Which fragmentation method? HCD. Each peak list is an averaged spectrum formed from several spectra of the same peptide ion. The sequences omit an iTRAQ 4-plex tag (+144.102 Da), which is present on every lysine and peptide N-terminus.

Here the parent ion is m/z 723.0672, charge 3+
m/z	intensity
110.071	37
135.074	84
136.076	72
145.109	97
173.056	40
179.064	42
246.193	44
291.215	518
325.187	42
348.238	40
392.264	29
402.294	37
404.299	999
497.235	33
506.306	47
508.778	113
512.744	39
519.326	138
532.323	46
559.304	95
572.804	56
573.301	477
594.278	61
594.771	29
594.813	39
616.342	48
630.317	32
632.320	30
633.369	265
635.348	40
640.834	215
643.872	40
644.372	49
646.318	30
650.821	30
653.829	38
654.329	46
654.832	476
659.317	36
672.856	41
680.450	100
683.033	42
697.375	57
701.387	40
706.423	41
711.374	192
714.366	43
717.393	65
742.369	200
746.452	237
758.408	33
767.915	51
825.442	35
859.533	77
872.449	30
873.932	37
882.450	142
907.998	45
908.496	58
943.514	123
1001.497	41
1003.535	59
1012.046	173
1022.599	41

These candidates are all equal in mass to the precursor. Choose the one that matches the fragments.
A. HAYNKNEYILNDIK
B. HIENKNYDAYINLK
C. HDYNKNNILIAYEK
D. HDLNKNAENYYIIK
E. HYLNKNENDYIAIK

(A)

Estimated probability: 0.99
Annotated peaks:
y1+ 291.215
y2+ 404.299
y3+ 519.326
y4+ 633.369
y5+ 746.452
y6+ 859.533
y7+ 1022.599
y12++ 907.998
y13++ 943.514
b4+ 630.317
b6++ 508.778
b7++ 573.301
b8++ 654.832
b9++ 711.374
b10++ 767.915
b12++ 882.450
y4-NH3+ 616.342
b8-NH3++ 646.318
b12-NH3++ 873.932
prec-NH3+++ 717.393
imm. H 110.071
imm. Y 136.076
whole tag 145.109
y12++ 13C 908.496